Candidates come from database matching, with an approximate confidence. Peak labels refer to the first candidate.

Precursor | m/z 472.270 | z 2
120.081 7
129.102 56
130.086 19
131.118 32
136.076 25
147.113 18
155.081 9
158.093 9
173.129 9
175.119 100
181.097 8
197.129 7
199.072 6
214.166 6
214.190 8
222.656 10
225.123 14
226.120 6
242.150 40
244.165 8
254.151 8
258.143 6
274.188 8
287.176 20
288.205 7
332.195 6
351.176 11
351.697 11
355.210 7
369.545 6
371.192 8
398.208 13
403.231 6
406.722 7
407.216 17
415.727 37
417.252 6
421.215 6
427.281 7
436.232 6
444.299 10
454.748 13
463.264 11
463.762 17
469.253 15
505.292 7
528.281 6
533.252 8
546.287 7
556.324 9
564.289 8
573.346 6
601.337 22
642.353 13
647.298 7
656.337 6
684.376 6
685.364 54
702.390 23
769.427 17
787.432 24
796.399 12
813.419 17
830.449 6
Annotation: 175.119 -> y1, 444.299 -> y3, 573.346 -> y4, 287.176 -> y4²⁺, 702.390 -> y5, 351.697 -> y5²⁺, 830.449 -> y6, 415.727 -> y6²⁺, 242.150 -> b2, 371.192 -> b3, 769.427 -> b6, 158.093 -> y1-NH3, 427.281 -> y3-NH3, 556.324 -> y4-NH3, 684.376 -> y5-H2O, 685.364 -> y5-NH3, 813.419 -> y6-NH3, 406.722 -> y6-H2O²⁺, 407.216 -> y6-NH3²⁺, 225.123 -> b2-NH3, 463.264 -> parent-H2O²⁺, 463.762 -> parent-NH3²⁺, 528.281 -> internal EELR
Candidate sequences: {"LQEELRR": "90%"}
Modifications: none | Calculated mass: 942.5247 Da | Explained intensity: 49% | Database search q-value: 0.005 | Stretches of unproven order: L5-R6

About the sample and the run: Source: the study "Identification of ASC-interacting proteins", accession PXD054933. The material is from Mus musculus. Experimental condition: material: bone marrow-derived macrophages; genotype: Asc knockout; treatment: LPS plus ATP; dose: LPS 500 ng/mL, ATP 5 mM; extract: anti-ASC immunoprecipitation. The protease here was trypsin. Acquisition: HCD on Q Exactive HF.